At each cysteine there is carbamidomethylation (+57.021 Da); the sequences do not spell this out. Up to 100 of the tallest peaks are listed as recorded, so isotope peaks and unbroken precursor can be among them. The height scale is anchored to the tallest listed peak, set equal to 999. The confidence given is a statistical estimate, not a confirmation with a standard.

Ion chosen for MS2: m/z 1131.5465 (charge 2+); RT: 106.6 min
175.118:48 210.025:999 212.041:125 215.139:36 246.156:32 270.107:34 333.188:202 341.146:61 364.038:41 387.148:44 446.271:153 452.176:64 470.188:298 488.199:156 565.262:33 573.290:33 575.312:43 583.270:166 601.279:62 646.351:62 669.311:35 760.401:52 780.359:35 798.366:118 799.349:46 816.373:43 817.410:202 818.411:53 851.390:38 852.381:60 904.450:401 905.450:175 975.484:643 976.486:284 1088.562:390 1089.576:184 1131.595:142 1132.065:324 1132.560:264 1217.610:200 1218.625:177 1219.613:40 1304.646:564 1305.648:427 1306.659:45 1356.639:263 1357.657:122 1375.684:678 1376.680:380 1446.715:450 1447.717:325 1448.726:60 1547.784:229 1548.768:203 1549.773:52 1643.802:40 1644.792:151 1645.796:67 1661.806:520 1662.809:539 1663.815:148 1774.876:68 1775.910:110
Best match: EAADTINTAASEIASGNAELSAR (0.99)
Formula: C91H152N28O39; Precursor error: +0.6 ppm; Intensity explained: 72%; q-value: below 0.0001; Source protein: Methyl-accepting chemotaxis protein McpB (mcpB, Q9I6V6); Residues: 389-411; Order not shown by the fragments: E1-D4
Ions assigned: 1375.684: y14+, 975.484: y10+, 1304.646: y13+, 1662.809: y17+ M+1, 1661.806: y17+, 1446.715: y15+, 1305.648: y13+ M+1, 904.450: y9+, 1088.562: y11+, 1376.680: y14+ M+1, 1447.717: y15+ M+1, 470.188: b5-H2O+, 976.486: y10+ M+1, 1547.784: y16+, 817.410: y8+, 333.188: y3+, 1217.610: y12+, 905.450: y9+ M+1, 583.270: b6-H2O+, 488.199: b5+, 446.271: y4+, 1644.792: y17-NH3+, 1663.815: y17+ M+2, 798.366: b8-H2O+, 1774.876: y18+, 1645.796: y17-NH3+ M+1, 601.279: b6+, 646.351: y6+, 1448.726: y15+ M+2, 818.411: y8+ M+1, 760.401: y7+, 175.118: y1+, 799.349: b8-NH3+, 1306.659: y13+ M+2, 387.148: b4+, 575.312: y5+, 816.373: b8+, 1643.802: y17-H2O+, 215.139: int TI, 573.290: a6+, 246.156: y2+

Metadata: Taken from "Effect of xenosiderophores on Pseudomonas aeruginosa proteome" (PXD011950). The biological material was derived from Pseudomonas aeruginosa PAO1. The sample: strain: PAO1; material: cell lysate; medium: iron-starvation medium. Cleaved with trypsin. Acquired on Q Exactive.